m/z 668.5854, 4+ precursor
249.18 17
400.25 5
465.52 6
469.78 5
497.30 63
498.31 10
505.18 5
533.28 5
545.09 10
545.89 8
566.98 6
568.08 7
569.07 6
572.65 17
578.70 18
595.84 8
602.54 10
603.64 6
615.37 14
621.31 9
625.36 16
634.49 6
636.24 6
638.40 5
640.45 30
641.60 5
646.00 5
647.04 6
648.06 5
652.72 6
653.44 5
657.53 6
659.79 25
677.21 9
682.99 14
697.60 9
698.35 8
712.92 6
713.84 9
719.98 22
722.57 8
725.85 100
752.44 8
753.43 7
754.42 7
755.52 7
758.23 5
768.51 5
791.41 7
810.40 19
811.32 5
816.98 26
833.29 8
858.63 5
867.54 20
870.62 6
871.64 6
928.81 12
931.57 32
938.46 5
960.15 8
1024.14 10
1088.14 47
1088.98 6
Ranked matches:
- [TMT6plex]-EEDK[TMT6plex]ENQGDETQGQQPPQR (99%)
Formula: C103[13C]8H177N31[15N]2O43; Calculated monoisotopic mass: 2670.2887 Da; Precursor error: +8.9 ppm; Share of listed intensity explained: 50%; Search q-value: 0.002; Protein match: Y-box-binding protein 1 (YBX1, P67809); Position in protein: 261-279; Taxon: Homo sapiens; Observed mass: 2670.312 Da; Termini: one end was not made by the enzyme; Order taken from the database: E1-N6, Q7-D9, P17-R19
Identified fragments:
400.25	y3
497.30	y4
249.18	y4^2+
625.36	y5
810.40	y7
938.46	y8
469.78	y8^2+
602.54	b6^2+
752.44	b9^2+
816.98	b10^2+
867.54	b11^2+
931.57	b12^2+
960.15	b13^2+
1024.14	b14^2+
1088.14	b15^2+
725.85	y13-18^2+ or b15^3+
498.31	y4 isotope
811.32	y7 isotope

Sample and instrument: Biological source: Homo sapiens. Experimental condition: material: formalin-fixed paraffin-embedded tumour tissue; clinical group: soft tissue sarcoma; mixed: 10 sarcoma patient samples plus pooled reference; fraction: high-pH fraction 04. The peptides come from proteins digested with trypsin. The instrument in this experiment was Orbitrap Fusion Lumos; ions were fragmented by CID. Fragments were measured at unit resolution, so match them within 0.5 m/z.